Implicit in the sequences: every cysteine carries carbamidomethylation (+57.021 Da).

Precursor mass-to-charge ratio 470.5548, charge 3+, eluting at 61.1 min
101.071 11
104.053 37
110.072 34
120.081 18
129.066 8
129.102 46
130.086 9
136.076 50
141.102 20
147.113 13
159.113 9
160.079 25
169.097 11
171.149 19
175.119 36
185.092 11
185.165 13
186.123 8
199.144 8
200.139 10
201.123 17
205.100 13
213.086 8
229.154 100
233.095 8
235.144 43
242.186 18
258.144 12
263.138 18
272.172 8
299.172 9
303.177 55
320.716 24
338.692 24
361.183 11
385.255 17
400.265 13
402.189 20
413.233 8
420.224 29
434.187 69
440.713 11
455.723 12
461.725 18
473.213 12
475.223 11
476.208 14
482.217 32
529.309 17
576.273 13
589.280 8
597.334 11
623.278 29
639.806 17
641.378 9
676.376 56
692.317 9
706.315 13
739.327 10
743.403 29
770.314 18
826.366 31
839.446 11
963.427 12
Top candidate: MTTIHSYTGDQR (very strong)
PTMs: none
Calculated mass: 1408.6405 Da
Mass error: +1.5 ppm
Cleavages seen: 9 of 11
Peptide ends: one end was not made by the enzyme
Order not fixed by the main ion series: T3-I4, G9-D10
Peak annotations: 101.071 imm. Q, 104.053 imm. M, 110.072 imm. H, 136.076 imm. Y, 175.119 y1, 205.100 a2, 233.095 b2, 303.177 y2, 473.213 y8-H2O++, 475.223 y4, 482.217 y8++, 576.273 y5, 589.280 y10++, 639.806 y11++, 739.327 y6, 826.366 y7, 963.427 y8

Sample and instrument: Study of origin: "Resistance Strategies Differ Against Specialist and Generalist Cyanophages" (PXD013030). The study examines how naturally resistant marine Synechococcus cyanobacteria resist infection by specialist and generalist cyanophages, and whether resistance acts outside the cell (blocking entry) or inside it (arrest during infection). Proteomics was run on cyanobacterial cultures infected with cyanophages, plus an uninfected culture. Sample details: organism: Synechococcus; treatment: cyanophage infection. Digestion of the proteins employed trypsin. Run on Q Exactive, fragmented with HCD.